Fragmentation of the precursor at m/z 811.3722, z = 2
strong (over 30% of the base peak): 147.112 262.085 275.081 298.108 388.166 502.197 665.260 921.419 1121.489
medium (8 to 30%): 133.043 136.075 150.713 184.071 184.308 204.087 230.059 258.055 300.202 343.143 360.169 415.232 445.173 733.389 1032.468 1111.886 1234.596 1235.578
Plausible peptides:
  C(cam)NLLAEKQYGFC(triox)K [0.90]
Formula: C69H108N18O23S2
Mass error: +1.4 ppm
Cleavages seen: 9 of 12
Source protein: Alpha-2-HS-glycoprotein (AHSG, P12763)
Position in protein: 219-231
Organism: Bos taurus
Residues the ladder does not order: C1-N2, A5-E6, K7-Q8
Labelled peaks: 133.04 -> a1 | 136.08 -> immonium Y | 147.11 -> y1 | 258.06 -> b2-NH3 | 275.08 -> b2 | 298.11 -> y2 | 360.17 -> a3 | 388.17 -> b3 | 445.17 -> y3 | 502.20 -> y4 | 665.26 -> y5 | 921.42 -> y7 | 1121.49 -> y9 | 1234.60 -> y10

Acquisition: This sample is of Mus musculus origin. Proteins were digested with trypsin. How were the spectra acquired? On Q Exactive, using HCD.